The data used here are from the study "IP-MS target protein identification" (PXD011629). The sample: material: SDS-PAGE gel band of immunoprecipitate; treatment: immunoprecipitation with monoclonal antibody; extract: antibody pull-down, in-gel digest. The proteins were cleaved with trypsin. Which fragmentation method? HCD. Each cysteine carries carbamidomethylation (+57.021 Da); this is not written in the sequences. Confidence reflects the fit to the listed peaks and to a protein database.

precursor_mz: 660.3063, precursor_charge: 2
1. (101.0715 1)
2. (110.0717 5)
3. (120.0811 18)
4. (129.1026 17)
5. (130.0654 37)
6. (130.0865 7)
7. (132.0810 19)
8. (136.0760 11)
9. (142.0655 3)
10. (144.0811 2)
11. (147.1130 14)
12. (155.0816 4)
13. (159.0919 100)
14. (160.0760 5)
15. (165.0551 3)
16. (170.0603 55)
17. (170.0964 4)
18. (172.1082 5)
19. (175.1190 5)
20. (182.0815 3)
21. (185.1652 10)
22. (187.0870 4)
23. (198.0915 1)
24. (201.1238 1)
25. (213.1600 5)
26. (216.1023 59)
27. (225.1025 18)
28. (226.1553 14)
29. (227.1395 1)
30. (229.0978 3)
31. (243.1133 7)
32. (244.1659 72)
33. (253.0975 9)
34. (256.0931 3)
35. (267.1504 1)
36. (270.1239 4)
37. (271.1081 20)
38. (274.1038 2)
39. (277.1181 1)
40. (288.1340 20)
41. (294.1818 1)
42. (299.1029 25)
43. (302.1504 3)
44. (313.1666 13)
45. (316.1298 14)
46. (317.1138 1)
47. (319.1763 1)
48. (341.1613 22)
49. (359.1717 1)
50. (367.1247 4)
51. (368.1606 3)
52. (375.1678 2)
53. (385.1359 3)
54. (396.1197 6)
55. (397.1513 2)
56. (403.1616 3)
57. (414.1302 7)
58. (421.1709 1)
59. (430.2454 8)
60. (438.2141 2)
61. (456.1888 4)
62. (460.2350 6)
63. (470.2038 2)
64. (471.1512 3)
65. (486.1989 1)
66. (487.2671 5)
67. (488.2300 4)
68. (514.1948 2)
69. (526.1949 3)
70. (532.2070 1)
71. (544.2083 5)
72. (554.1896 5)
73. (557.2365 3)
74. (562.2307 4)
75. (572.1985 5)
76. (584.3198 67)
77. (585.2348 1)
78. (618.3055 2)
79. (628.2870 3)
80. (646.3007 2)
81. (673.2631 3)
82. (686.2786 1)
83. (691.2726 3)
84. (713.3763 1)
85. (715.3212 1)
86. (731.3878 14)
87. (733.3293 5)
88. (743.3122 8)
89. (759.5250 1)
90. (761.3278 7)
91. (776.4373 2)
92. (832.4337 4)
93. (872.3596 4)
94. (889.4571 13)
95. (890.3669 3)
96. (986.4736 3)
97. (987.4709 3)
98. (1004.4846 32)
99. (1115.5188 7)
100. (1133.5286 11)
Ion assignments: 147.1130: y1 +K, 244.1659: y2 +P, 430.2454: y3 +W, 487.2671: y4 +G, 584.3198: y5 +P, 731.3878: y6 +F, 832.4337: y7 +T, 889.4571: y8 +G, 1004.4846: y9 +N[+0.9840], 1133.5286: y10 +E, 316.1298: b2 +WE, 890.3669: b8, 129.1026: y1-H2O, 130.0865: y1-NH3, 226.1553: y2-H2O, 227.1395: y2-NH3, 986.4736: y9-H2O, 1115.5188: y10-H2O, 414.1302: b3-NH3, 471.1512: b4-NH3, 572.1985: b5-NH3, 872.3596: b8-H2O, 288.1340: a2, 403.1616: a3, 155.0816: int. PG, 256.0931: int. N[+0.9840]GT-H2O, 274.1038: int. N[+0.9840]GT, 302.1504: int. FPG, 341.1613: int. PGW, 421.1709: int. N[+0.9840]GTF, 438.2141: int. PGWP, 488.2300: int. FPGW, 120.0811: immonium F, 159.0919: immonium W, 987.4709: y9-H2O+i
Candidate peptides:
- WEN[+0.9840]GTFPGWPK [firm, 99%]
Monoisotopic mass: 1318.5982 Da
Error: -0.1 ppm
Bond coverage: 10 of 10
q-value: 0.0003
Source protein: Splicing factor 3A subunit 3 (SF3A3, Q12874)
Protein's organism: Homo sapiens
Neutral mass: 1318.598 Da
Residues whose order the peaks leave open: none